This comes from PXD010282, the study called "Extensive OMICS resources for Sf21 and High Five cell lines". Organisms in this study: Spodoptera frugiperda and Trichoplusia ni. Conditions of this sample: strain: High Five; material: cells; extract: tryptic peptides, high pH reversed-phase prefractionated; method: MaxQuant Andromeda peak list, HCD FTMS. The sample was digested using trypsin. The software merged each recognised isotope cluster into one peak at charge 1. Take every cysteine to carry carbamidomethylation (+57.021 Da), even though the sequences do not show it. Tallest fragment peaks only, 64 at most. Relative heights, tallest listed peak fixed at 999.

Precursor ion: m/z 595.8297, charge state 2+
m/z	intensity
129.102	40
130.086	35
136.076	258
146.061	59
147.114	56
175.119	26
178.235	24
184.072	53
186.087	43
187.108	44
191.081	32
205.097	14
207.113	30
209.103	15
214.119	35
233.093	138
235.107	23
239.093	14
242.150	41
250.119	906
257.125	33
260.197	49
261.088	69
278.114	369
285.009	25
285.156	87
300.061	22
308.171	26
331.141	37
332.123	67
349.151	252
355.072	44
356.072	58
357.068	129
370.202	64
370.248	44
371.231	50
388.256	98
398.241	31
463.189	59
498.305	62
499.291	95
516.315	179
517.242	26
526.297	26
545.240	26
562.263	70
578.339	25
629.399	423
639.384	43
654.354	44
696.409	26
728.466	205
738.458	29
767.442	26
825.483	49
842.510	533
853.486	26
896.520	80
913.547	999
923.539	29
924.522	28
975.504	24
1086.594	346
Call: NYANVIQQLK [near certain, 99%]
Formula: C53H87N15O16 | Calculated monoisotopic mass: 1189.6455 Da | Matched intensity: 79% | Bond coverage: 8 of 9 | Observed mass: 1189.645 Da | Order taken from the database: N1-Y2
Fragment annotation: {"147.114": "y1", "260.197": "y2", "388.256": "y3", "516.315": "y4", "629.399": "y5", "728.466": "y6", "842.510": "y7", "913.547": "y8", "278.114": "b2", "349.151": "b3", "463.189": "b4", "562.263": "b5", "129.102": "y1-H2O", "130.086": "y1-NH3", "370.248": "y3-H2O", "371.231": "y3-NH3", "498.305": "y4-H2O", "499.291": "y4-NH3", "825.483": "y7-NH3", "896.520": "y8-NH3", "261.088": "b2-NH3", "331.141": "b3-H2O", "332.123": "b3-NH3", "545.240": "b5-NH3", "250.119": "a2", "186.087": "AN internal", "207.113": "YA-CO internal", "214.119": "NV internal", "235.107": "YA internal", "242.150": "IQ internal", "257.125": "QQ internal", "285.156": "ANV internal", "398.241": "ANVI internal", "136.076": "Y immonium"}